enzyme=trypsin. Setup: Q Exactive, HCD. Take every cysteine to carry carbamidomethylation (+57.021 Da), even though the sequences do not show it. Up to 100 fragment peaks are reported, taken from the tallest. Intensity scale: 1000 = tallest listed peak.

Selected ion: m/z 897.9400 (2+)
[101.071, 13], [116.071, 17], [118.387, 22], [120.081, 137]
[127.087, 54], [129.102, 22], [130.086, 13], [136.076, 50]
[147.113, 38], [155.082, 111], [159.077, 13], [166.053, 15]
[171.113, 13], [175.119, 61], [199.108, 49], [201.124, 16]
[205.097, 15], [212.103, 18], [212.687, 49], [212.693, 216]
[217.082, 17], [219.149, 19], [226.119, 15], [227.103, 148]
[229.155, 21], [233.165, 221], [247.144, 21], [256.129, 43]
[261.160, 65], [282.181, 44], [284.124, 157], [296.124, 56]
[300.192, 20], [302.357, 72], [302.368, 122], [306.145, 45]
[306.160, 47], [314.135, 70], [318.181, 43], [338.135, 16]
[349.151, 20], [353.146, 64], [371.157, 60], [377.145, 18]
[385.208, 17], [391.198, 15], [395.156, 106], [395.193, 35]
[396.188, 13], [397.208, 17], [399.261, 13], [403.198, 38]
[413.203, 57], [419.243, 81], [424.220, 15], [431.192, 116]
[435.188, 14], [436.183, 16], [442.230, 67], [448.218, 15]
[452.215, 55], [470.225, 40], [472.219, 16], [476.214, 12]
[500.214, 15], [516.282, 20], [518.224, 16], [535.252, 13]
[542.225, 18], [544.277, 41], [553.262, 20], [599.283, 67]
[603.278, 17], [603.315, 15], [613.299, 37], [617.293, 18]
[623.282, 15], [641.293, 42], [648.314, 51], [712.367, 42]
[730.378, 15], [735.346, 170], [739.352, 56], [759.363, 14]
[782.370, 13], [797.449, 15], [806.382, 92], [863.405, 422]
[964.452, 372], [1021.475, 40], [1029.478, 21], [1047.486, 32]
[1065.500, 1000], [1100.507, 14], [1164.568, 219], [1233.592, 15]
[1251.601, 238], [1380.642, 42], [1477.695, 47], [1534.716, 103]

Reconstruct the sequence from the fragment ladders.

For precursor m/z 897.9400 and charge 2+: neutral mass 1793.865 Da.

Beginning at water plus a proton (19.018), read the y ions from the C-terminus:
y1 175.119: +156.101 = R
y2 306.160: +131.041 = M
y3 419.243: +113.083 = L/I
y5 648.314: +229.071 = a gap that could be D + N
y6 735.346: +87.032 = S
y7 806.382: +71.036 = A
y8 863.405: +57.023 = G
y9 964.452: +101.047 = T
y10 1065.500: +101.048 = T
y11 1164.568: +99.068 = V
y12 1251.601: +87.033 = S
y13 1380.642: +129.041 = E
y14 1477.695: +97.053 = P
y15 1534.716: +57.021 = G
Going from the last y ion to the whole peptide (MH+): 260.16 = a gap that could be F + L/I

The b-ion series, read from the N-terminus, with a start of 1.007 (one proton):
b2 261.160: +260.153 = a gap that could be F + L/I
b3 318.181: +57.021 = G
b5 544.277: +226.096 = a gap that could be E + P
b7 730.378: +186.101 = a gap that could be S + V

These singly charged ions give only part of the sequence: (260.153 Da)GPESVTTGAS(229.071 Da)LMR. Read L as L or I.

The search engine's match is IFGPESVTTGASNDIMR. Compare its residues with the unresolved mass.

The gap of 260.153 is IF, calculated 260.152.
The gap of 229.071 is ND, calculated 229.070.
Calculated mass 1793.862 Da; observed 1793.865 Da.

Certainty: 99%
Assigned peaks: imm(F) at 120.08, int(GP-CO) at 127.09, int(GP) at 155.08, int(TG) at 159.08, y1 at 175.12, int(PE-CO) at 199.11, int(VT) at 201.12, int(FG) at 205.10, int(ES) at 217.08, int(PE) at 227.10, a2 at 233.17, b2 at 261.16, int(GPE) at 284.12, int(PES-H2O) at 296.12, y2 at 306.16, int(PES) at 314.14, b3 at 318.18, int(GPES) at 371.16, int(PESV) at 413.20, y3 at 419.24, int(FGPE) at 431.19, a5 at 516.28, b5 at 544.28, b6-H2O at 613.30, y12-H2O²⁺ at 617.29, y5 at 648.31, b7-H2O at 712.37, b7 at 730.38, y6 at 735.35, y14²⁺ at 739.35, y7 at 806.38, y8 at 863.41, y9 at 964.45, y10-H2O at 1047.49, y10 at 1065.50, y11 at 1164.57, y12-H2O at 1233.59, y12 at 1251.60, y13 at 1380.64, y14 at 1477.70, y15 at 1534.72